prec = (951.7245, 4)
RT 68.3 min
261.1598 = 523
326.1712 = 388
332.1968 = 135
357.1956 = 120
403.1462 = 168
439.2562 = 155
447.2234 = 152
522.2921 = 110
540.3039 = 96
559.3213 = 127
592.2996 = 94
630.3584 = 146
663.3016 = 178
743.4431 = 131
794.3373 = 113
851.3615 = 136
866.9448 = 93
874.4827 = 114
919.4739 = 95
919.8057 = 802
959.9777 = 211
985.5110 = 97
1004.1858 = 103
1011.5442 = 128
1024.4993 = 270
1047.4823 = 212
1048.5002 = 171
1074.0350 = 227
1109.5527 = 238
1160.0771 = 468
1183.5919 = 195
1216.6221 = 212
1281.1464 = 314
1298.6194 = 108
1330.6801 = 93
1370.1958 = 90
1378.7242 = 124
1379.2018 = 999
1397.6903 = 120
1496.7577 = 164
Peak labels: b2+ 261.1598 | int. PVE 326.1712 | b3+ 332.1968 | int. ADTD 403.1462 | int. PVEI 439.2562 | b4+ 447.2234 | int. PVPVE 522.2921 | int. PVEIT 540.3039 | y5+ 559.3213 | y11++ 592.2996 | y6+ 630.3584 | b6+ 663.3016 | y7+ 743.4431 | b7+ 794.3373 | b8+ 851.3615 | y16++ 866.9448 | y8+ 874.4827 | y26+++ 919.8057 | y18++ 959.9777 | y29+++ 1004.1858 | y9+ 1011.5442 | y19++ 1024.4993 | b10+ 1047.4823 | b10+ isotope 1048.5002 | y20++ 1074.0350 | y21++ 1109.5527 | y22++ 1160.0771 | y11+ 1183.5919 | y23++ 1216.6221 | y24++ 1281.1464 | y12+ 1298.6194 | y25++ 1330.6801 | y26-H2O++ 1370.1958 | y26++ 1379.2018 | y13+ 1397.6903 | y14+ 1496.7577
Sequence: FLADTDMGPVPVEITAVEGEHVVVDGN(deam)HMLAGQNLK - very high
Modifications: deamidation on N27
Molecular formula: C166H263N43O55S2
Precursor error: +3.8 ppm
Intensity explained: 95%
Backbone bonds with an ion: 25 of 35
Protein's organism: Photorhabdus laumondii
Neutral mass: 3802.869 Da
Residues the ladder does not order: F1-L2, T5-D6, P9-V10, G19-E20, H21-V22, G26-N27, G32-K36

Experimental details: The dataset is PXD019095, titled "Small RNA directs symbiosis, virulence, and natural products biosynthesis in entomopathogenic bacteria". Sample organism: Photorhabdus laumondii. The peptides come from proteins digested with trypsin. Measurements were performed with Q Exactive as the instrument.